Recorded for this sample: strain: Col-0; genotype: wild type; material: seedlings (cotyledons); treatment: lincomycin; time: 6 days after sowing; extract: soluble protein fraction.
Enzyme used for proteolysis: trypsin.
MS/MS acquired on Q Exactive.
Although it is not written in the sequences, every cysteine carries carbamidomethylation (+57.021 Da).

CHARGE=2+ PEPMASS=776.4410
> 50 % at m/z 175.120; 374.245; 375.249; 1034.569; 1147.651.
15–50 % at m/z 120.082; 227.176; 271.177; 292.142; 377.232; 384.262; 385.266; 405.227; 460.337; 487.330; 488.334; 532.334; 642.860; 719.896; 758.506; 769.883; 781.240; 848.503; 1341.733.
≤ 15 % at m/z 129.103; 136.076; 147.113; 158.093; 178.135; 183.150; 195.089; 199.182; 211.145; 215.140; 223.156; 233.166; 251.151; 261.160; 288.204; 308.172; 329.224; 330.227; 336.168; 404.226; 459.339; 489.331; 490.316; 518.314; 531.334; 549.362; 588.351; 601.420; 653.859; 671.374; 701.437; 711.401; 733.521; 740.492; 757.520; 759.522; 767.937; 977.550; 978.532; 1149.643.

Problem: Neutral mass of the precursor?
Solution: A neutral mass of 1550.867 Da follows from (m/z − 1.00728) × 2.

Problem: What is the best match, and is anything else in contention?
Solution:
- LPGHLGEFLALTGAR, probability 99%

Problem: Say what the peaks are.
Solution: imm. F at 120.082, y1-NH3 at 158.093, y1 at 175.120, a2 at 183.150, GH internal at 195.089, b2 at 211.145, LT internal at 215.140, HL-CO internal at 223.156, FL-CO internal at 233.166, HL internal at 251.151, FL internal at 261.160, PGH internal at 292.142, GHL internal at 308.172, a4 at 377.232, y4 at 404.226, b4 at 405.227, a5 at 490.316, b5 at 518.314, y6 at 588.351, y12^2 at 642.860, b13^2 at 653.859, y13^2 at 671.374, y7 at 701.437, y14^2 at 719.896, prec-NH3^2 at 767.937, y8 at 848.503, y9 at 977.550, y10 at 1034.569, y11 at 1147.651, y13 at 1341.733

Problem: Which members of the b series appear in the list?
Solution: b2, b4, b5 and b13.

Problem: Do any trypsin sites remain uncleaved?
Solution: None present.